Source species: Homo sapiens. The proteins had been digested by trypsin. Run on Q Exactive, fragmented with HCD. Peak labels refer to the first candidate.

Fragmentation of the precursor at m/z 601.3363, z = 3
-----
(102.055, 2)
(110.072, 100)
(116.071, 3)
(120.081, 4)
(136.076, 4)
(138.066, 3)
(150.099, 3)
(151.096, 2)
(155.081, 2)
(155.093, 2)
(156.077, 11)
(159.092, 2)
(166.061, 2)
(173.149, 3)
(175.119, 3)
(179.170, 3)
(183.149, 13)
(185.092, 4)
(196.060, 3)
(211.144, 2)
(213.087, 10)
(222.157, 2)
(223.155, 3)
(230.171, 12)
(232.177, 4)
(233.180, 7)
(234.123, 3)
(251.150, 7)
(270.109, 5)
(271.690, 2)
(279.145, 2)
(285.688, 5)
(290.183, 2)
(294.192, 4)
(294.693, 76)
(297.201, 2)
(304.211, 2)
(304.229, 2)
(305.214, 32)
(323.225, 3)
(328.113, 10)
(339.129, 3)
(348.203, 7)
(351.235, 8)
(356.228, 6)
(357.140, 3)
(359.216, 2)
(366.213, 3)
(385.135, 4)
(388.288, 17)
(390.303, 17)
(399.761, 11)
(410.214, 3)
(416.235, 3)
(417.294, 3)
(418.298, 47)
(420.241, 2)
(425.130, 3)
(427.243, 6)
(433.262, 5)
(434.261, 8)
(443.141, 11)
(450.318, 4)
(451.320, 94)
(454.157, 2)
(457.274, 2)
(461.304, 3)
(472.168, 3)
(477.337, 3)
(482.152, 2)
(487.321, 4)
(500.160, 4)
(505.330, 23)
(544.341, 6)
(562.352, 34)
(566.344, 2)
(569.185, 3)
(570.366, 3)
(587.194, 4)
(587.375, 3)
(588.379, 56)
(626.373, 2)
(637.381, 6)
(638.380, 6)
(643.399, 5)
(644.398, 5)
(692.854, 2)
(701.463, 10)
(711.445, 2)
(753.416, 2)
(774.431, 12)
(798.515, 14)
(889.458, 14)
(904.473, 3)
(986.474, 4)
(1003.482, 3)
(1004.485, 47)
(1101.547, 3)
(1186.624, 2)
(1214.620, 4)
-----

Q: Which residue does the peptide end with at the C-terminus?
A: Residue: lysine (K).

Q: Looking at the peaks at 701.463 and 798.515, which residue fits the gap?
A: Gap of 97.052 observed, consistent with residue mass 97.053 for proline (P).

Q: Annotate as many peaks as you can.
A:
mz,ion
110.072,imm. H
155.081,internal GP
183.149,internal PL-CO
185.092,internal PD-CO
211.144,internal PL
213.087,internal PD
223.155,internal LH-CO
251.150,internal LH
270.109,internal GPD
294.693,y2^2+
305.214,intact tag
328.113,internal PDD
348.203,internal PLH
351.235,y3^2+
357.140,internal SGPD
385.135,internal GPDD
390.303,a1
399.761,y4^2+
418.298,b1
443.141,internal PDDD
451.320,y1
457.274,y5^2+
477.337,a2
487.321,b2-H2O
505.330,b2
544.341,b3-H2O
562.352,b3
570.366,y2-H2O
588.379,y2
692.854,y10^2+
701.463,y3
774.431,b5
798.515,y4
889.458,b6
986.474,b7-H2O
1004.485,b7
1101.547,b8
1186.624,a9
1214.620,b9

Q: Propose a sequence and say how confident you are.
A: [+304.2071]-LSGPDDDPLHK[+304.2071]
Reliability: secure

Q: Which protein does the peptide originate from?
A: Dipeptidyl peptidase 9 (DPP9, Q86TI2), residues 577 to 587.

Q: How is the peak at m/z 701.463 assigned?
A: Ion y3 is the peak at m/z 701.463: the last 3 residues (LHK), charge 1+.

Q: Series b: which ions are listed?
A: b1, b2, b3, b5, b6, b7, b8 and b9.

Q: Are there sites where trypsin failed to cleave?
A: It has none.